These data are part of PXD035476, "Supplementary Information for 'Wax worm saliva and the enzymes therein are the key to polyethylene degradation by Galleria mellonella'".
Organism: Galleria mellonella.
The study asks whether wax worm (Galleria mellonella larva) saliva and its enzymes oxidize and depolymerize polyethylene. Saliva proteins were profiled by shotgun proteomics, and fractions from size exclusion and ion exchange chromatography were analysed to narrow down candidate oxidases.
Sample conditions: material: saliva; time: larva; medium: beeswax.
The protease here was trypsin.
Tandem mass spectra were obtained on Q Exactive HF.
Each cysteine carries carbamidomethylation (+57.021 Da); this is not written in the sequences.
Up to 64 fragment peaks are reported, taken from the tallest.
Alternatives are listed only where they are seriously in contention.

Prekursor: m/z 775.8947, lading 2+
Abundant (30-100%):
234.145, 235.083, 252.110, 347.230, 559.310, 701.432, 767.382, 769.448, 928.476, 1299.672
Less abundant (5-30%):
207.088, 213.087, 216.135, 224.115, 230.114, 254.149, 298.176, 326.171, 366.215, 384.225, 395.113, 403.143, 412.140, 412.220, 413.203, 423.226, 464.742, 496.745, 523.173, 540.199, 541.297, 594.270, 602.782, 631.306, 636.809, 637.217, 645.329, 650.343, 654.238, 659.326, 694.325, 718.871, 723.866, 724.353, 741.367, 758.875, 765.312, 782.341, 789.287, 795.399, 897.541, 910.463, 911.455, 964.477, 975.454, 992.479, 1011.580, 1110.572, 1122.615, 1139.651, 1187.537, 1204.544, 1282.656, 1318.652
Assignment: NHCQNKPLPDISK (99%)
Mods: only the fixed ones; Formula: C65H107N21O21S; Intensity explained: 71%; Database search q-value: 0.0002; Stretches of unproven order: P7-L8, P9-D10, S12-K13
Marked peaks:
- 213.087: PD internal
- 216.135: y2-H2O
- 224.115: a2
- 234.145: y2
- 235.083: b2-NH3
- 252.110: b2
- 326.171: LPD internal
- 347.230: y3
- 395.113: b3-NH3
- 403.143: CQN internal
- 412.140: b3
- 413.203: PDIS internal
- 423.226: PLPD internal
- 496.745: b8^2
- 523.173: b4-NH3
- 540.199: b4
- 541.297: y5-H2O
- 559.310: y5
- 594.270: b10-NH3^2
- 602.782: b10^2
- 637.217: b5-NH3
- 650.343: y11^2
- 654.238: b5
- 659.326: b11^2
- 694.325: b12-NH3^2
- 718.871: y12^2
- 765.312: b6-NH3
- 767.382: precursor-NH3^2
- 769.448: y7
- 782.341: b6
- 897.541: y8
- 964.477: a8
- 975.454: b8-NH3
- 992.479: b8
- 1011.580: y9
- 1122.615: y10-NH3
- 1139.651: y10
- 1187.537: b10-NH3
- 1204.544: b10
- 1282.656: y11-NH3
- 1299.672: y11